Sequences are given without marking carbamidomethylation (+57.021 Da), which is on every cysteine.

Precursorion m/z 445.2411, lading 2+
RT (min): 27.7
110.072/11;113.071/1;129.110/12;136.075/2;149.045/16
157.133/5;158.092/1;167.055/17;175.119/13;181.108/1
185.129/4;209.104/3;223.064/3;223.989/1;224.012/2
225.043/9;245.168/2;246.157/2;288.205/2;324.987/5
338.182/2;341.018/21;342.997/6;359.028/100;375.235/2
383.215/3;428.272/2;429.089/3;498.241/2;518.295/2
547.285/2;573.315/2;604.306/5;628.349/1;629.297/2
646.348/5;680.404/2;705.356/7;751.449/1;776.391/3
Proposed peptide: LATGGDVTR
Reliability: highly likely, 90%
PTMs: none; Theoretical neutral mass: 888.4665 Da; Cleavages seen: 6 of 8; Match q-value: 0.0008; Taxon: Homo sapiens; Precursor neutral mass: 888.468 Da; Termini: one end was not made by the enzyme
Peak identities: 157.13 [a2], 158.09 [y1-NH3], 175.12 [y1], 185.13 [b2], 375.24 [y3], 547.29 [y5], 604.31 [y6], 705.36 [y7], 776.39 [y8]

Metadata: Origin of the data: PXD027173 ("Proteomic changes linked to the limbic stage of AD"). In terms of species, the sample is from Homo sapiens. The sample: material: brain tissue, entorhinal cortex; clinical group: Alzheimer's disease (Braak stage III-IV); extract: NAS-d3 chemical acetylation, unenriched peptides (global proteome and acetylome). Proteins were digested with trypsin. MS2 spectra: HCD, acquired on Q Exactive HF.